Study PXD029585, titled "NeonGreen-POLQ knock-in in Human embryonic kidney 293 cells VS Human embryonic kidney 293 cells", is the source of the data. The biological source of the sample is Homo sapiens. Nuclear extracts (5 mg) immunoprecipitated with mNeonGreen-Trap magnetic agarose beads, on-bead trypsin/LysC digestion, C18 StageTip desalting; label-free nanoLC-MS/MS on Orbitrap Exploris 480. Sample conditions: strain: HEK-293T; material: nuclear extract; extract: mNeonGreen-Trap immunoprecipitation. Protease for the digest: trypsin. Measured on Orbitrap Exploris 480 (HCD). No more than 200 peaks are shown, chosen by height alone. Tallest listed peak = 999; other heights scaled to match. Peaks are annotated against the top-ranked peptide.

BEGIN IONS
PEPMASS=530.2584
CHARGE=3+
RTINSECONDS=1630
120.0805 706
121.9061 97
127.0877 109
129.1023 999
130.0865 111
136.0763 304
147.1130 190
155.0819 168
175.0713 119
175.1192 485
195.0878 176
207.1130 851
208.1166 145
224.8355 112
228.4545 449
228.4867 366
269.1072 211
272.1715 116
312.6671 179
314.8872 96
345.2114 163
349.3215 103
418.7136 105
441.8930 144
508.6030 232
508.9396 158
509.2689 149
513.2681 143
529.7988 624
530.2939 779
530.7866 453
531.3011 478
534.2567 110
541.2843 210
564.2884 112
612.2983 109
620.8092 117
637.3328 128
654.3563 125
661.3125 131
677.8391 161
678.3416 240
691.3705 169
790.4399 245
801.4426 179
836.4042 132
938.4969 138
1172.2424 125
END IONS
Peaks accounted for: 175.12 (y1 +R), 541.28 (y4 +THQ), 654.36 (y5 +I), 801.44 (y6 +F), 938.50 (y7 +H), 513.27 (y8^2+ +S), 620.81 (y10^2+ +QS), 677.84 (y11^2+ +N), 637.33 (y5-NH3), 612.30 (y10-NH3^2+), 207.11 (a2), 120.08 (imm(F)), 208.12 (a2 isotope), 678.34 (y11^2+ isotope)
Ranked matches:
  SFNQSSHFITHQR, firm
Modified residues: none | Theoretical neutral mass: 1587.7542 Da | Precursor mass error: -0.5 ppm | Bond coverage: 8 of 12 | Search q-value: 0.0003 | Source protein: Zinc finger protein 774 (ZNF774, Q6NX45) | Location: 411-423 | Taxon: Homo sapiens